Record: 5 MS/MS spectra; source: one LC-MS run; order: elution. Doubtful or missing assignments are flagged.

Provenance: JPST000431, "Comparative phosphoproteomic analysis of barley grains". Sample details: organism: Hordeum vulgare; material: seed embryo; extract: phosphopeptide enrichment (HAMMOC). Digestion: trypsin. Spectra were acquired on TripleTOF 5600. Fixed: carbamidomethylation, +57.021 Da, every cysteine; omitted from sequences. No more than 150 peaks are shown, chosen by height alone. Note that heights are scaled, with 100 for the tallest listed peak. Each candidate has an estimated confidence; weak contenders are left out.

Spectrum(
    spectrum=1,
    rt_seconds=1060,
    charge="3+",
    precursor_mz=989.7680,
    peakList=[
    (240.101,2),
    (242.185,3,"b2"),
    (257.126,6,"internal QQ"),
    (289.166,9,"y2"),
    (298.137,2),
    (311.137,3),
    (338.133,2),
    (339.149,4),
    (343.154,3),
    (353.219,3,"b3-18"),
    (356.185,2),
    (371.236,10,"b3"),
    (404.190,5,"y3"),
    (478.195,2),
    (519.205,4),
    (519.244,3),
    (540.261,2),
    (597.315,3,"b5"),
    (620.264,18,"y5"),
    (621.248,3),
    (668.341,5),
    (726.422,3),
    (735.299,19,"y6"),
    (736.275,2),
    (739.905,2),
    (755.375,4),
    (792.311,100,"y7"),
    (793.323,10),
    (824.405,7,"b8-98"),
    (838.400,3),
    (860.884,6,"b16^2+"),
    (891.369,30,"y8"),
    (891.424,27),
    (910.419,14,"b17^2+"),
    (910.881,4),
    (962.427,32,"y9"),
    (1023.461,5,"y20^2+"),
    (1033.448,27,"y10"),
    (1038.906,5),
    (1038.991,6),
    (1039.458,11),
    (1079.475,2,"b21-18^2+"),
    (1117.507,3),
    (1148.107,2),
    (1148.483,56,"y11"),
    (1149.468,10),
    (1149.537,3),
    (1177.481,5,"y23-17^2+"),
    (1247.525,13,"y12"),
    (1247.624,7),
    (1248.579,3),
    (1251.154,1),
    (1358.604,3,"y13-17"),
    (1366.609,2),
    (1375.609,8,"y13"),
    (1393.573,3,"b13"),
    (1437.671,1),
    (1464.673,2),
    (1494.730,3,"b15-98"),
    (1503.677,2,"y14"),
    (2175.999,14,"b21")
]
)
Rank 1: KIEPEASS[+79.9663]PSASEAQQVDAAVGDTDDNR
Confidence: medium
Lower-ranked matches: KIEPEAS[+79.9663]SPSASEAQQVDAAVGDTDDNR (very low)

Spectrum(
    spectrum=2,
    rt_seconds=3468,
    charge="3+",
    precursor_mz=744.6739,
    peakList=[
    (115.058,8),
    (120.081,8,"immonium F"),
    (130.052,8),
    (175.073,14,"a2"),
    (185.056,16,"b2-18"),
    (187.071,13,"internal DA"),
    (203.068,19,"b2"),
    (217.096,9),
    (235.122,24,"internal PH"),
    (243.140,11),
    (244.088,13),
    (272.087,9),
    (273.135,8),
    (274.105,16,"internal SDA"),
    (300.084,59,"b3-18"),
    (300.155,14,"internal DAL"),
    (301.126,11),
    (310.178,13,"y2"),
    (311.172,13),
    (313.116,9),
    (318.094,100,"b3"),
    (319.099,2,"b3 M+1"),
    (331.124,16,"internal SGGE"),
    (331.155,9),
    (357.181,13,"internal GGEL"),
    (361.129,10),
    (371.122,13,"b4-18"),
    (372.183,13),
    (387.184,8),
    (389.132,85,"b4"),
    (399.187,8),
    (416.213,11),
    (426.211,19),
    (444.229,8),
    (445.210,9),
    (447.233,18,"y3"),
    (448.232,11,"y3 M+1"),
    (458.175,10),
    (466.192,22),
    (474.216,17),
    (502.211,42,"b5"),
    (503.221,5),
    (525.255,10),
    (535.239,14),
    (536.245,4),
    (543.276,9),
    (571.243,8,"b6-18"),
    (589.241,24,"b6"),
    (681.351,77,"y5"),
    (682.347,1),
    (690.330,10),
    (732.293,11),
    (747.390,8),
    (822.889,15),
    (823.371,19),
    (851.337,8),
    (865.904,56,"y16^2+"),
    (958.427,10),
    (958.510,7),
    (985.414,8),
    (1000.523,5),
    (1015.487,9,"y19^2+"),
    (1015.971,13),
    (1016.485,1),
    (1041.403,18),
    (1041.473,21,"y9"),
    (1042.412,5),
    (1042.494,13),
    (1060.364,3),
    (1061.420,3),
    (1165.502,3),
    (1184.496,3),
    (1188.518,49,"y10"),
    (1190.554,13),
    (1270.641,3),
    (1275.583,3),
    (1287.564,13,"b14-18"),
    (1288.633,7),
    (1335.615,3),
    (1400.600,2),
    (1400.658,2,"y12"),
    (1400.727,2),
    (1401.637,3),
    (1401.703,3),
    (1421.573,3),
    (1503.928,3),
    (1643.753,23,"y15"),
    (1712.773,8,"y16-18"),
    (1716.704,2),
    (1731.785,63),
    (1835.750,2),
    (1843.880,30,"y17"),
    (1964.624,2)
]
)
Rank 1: DSDALSGGELVFGGMDPHHYK
Confidence: high
Lower-ranked matches: none
Chemical formula: C97H142N26O33S; Residues whose order the peaks leave open: D1-S2, G7-E9, L10-V11, G13-D16, P17-H18, Y20-K21

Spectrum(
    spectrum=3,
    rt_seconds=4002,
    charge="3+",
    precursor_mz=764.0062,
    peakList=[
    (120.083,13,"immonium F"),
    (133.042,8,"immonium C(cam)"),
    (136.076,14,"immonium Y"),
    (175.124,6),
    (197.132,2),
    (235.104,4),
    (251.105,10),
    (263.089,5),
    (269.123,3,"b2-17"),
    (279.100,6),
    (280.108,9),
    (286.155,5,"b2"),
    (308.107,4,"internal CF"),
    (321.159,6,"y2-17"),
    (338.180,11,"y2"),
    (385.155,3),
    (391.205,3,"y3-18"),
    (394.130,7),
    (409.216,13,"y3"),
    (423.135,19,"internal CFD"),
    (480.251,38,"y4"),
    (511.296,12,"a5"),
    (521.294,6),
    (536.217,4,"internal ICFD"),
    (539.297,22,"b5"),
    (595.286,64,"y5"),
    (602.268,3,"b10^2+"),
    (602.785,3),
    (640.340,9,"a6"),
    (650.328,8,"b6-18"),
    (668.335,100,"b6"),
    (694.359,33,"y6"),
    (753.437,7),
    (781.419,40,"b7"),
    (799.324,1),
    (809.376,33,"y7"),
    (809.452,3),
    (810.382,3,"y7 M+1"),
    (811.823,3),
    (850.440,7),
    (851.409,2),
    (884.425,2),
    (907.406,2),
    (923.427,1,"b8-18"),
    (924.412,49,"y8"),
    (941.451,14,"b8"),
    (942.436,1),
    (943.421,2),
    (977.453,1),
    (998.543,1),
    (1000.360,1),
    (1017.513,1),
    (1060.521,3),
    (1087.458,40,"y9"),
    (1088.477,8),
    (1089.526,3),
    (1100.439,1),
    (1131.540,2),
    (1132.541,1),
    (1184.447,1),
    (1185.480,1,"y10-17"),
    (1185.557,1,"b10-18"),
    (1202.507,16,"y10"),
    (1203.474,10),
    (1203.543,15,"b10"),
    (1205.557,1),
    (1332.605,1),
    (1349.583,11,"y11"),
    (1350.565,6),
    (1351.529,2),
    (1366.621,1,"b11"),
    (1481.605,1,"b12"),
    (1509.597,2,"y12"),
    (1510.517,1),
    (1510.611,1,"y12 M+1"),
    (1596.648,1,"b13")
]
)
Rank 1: ERGPVEICFDYDDVDAAYR
Confidence: high
Lower-ranked matches: none
Chemical formula: C99H144N26O35S; Residues whose order the peaks leave open: E1-R2, G3-V5, Y18-R19

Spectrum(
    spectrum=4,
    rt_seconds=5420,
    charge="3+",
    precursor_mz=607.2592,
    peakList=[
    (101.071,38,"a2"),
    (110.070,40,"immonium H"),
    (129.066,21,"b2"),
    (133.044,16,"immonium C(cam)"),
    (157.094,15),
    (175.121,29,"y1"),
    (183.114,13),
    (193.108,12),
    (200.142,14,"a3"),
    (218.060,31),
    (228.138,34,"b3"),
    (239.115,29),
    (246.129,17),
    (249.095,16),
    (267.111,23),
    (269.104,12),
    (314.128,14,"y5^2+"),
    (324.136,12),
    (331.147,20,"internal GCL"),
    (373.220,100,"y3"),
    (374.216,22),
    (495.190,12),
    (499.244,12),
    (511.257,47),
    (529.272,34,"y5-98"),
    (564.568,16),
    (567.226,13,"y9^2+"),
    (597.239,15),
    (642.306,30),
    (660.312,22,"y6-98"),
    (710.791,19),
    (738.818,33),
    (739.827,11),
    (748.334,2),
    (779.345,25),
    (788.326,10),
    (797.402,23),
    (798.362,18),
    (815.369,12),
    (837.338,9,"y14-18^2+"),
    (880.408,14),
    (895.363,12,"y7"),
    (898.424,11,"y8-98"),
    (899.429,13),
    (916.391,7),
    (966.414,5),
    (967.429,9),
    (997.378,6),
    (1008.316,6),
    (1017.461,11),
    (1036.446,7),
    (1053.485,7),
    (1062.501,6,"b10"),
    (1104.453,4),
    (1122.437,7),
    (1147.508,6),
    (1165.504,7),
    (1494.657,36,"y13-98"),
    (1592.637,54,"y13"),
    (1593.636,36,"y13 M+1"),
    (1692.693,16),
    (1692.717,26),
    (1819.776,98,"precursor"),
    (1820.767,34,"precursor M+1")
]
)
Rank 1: GAVGCLEHTHMSS[+79.9663]PTR
Confidence: medium
Lower-ranked matches: GAVGCLEHTHMS[+79.9663]SPTR (very low)

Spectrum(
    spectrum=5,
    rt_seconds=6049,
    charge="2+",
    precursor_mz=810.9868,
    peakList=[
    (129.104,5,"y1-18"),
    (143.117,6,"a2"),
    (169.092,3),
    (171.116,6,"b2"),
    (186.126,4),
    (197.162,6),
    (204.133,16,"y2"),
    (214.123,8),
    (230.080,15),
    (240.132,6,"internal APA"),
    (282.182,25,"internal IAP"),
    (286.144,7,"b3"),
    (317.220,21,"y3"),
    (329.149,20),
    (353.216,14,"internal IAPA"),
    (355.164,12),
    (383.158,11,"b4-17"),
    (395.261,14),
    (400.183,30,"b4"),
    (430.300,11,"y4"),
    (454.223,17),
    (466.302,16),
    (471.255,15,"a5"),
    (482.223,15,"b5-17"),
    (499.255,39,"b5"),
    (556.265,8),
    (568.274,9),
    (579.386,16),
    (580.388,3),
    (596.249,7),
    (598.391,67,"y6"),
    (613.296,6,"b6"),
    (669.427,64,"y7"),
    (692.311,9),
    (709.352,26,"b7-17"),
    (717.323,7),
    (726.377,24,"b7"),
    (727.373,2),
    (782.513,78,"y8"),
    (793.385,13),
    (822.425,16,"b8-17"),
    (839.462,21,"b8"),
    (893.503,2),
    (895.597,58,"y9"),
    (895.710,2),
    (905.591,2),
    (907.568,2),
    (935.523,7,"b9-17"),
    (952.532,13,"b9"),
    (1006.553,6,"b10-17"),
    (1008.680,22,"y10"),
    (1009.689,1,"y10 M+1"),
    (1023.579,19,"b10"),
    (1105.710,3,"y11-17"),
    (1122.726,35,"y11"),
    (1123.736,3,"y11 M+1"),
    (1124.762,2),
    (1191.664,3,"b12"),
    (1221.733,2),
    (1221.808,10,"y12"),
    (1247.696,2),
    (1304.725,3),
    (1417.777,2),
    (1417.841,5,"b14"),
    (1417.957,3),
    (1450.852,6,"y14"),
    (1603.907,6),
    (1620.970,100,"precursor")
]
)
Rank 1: AVDNVNLIIAPALIGK
Confidence: high
Lower-ranked matches: none
Chemical formula: C74H129N19O21; Residues whose order the peaks leave open: A1-V2, P11-A12, G15-K16